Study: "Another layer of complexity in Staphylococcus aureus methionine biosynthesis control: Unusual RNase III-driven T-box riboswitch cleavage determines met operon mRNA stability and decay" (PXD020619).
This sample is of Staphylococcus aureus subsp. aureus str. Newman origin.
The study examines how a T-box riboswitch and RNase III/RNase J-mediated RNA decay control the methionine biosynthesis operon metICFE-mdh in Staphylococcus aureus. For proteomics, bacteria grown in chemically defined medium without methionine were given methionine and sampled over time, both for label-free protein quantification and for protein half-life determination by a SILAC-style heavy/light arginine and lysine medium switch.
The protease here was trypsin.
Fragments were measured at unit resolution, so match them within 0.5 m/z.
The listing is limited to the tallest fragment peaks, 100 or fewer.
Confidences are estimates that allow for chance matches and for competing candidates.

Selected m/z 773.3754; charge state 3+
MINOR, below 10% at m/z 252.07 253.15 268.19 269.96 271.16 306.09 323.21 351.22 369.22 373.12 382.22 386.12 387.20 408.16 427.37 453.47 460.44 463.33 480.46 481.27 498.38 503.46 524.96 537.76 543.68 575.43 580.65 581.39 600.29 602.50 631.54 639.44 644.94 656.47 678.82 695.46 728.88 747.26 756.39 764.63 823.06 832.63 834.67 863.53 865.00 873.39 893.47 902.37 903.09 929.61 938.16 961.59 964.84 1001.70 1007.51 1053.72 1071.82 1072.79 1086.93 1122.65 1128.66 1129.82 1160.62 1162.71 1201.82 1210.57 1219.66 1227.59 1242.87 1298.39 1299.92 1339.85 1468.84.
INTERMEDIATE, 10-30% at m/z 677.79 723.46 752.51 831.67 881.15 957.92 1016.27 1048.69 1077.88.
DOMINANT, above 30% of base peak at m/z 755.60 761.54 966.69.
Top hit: [Carbamidomethyl]-ETVGNVTDNKELEKEGQQDK 70%; something else 30%
Precursor neutral mass: 2317.104 Da
Fragment annotation: 966.69 = y17++ | 1016.27 = y18++ | 957.92 = y17-NH3++ or y17-H2O++ | 831.67 = y14++ | 881.15 = y15++ | 677.79 = y18+++ | 1077.88 = b19-H2O++ or b19-NH3++ | 723.46 = y12++ | 639.44 = b6-H2O | 938.16 = y16++ | 644.94 = y17+++ | 873.39 = b8 | 537.76 = y9++ | 481.27 = y8++ | 575.43 = y5 | 602.50 = y10++ | 387.20 = b3 | 1227.59 = b11-NH3 | 369.22 = b3-H2O | 961.59 = y8